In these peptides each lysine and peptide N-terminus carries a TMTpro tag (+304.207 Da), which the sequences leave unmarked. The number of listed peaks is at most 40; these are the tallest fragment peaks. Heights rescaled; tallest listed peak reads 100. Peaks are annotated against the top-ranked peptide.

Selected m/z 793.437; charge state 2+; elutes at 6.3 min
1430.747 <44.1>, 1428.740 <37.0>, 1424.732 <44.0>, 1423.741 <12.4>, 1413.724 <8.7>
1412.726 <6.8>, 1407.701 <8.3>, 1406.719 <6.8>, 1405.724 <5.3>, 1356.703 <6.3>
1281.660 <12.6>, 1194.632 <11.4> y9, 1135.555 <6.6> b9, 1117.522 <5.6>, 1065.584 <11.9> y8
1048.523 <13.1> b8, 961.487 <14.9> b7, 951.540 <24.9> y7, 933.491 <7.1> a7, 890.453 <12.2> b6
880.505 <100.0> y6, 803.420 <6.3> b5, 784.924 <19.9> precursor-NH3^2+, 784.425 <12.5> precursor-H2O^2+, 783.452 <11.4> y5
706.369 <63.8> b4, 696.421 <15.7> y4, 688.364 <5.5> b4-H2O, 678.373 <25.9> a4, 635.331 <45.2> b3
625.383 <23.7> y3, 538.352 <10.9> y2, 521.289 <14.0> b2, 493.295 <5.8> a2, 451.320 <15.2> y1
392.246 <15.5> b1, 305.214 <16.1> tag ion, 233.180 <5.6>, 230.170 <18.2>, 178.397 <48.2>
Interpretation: SENAPSASSK
ID confidence: very strong
Alternatives: none in contention
Mods: only the fixed ones | Source protein: Nucleoporin NUP60 (NUP60, P39705) | Location: 416-425 | Taxon: Saccharomyces cerevisiae | Observed mass: 1584.859 Da

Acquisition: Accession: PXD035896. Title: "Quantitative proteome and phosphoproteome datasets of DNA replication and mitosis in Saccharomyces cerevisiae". Sampled organism(s): Saccharomyces cerevisiae. Sample conditions: strain: W303; material: cells; genotype: wild type; medium: YEPD (yeast extract, peptone, glucose); method: TMT isobaric labelling. The peptides come from proteins digested with trypsin. These are HCD spectra.